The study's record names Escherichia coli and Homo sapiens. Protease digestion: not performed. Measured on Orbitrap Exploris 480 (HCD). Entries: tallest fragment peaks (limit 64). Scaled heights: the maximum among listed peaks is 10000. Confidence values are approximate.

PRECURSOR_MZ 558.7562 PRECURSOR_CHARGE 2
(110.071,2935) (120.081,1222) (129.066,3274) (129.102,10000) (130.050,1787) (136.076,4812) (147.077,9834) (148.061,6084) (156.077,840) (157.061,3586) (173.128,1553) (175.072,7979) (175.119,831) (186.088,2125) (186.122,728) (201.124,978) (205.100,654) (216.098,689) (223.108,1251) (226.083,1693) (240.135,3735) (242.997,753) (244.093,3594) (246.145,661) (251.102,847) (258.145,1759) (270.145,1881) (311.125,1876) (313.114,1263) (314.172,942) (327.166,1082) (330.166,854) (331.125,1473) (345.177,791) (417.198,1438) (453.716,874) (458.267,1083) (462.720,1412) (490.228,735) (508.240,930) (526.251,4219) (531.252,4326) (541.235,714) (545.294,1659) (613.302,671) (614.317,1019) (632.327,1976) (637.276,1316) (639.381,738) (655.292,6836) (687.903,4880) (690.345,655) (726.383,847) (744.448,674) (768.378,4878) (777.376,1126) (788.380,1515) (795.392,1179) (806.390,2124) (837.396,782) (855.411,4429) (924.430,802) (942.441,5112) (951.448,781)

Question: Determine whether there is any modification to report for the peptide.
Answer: No, none.

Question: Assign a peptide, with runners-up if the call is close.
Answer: SSSSLEKSYE
Posterior probability: 99%

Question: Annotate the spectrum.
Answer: y1+ +E = 148.061, y2+ +Y = 311.125, y4+ +KS = 526.251, y5+ +E = 655.292, y6+ +L = 768.378, y7+ +S = 855.411, y8+ +S = 942.441, b2+ +SS = 175.072, b8+ = 806.390, y1-H2O+ = 130.050, y4-H2O+ = 508.240, y7-H2O+ = 837.396, y8-H2O+ = 924.430, y8-H2O++ = 462.720, b2-H2O+ = 157.061, b3-H2O+ = 244.093, b4-H2O+ = 331.125, b8-H2O+ = 788.380, b9-H2O+ = 951.448, a2+ = 147.077, int(SL-CO) = 173.128, int(SL) = 201.124, int(SY-CO) = 223.108, int(EK-H2O) = 240.135, int(SY) = 251.102, int(EK) = 258.145, int(EKS-H2O) = 327.166, int(SLE) = 330.166, int(EKS) = 345.177, int(SSLE) = 417.198, Y immonium = 136.076

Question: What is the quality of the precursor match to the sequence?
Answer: Error -0.4 ppm vs. calculated m/z 558.7564.

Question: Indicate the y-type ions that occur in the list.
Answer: y1, y2, y4, y5, y6, y7 and y8.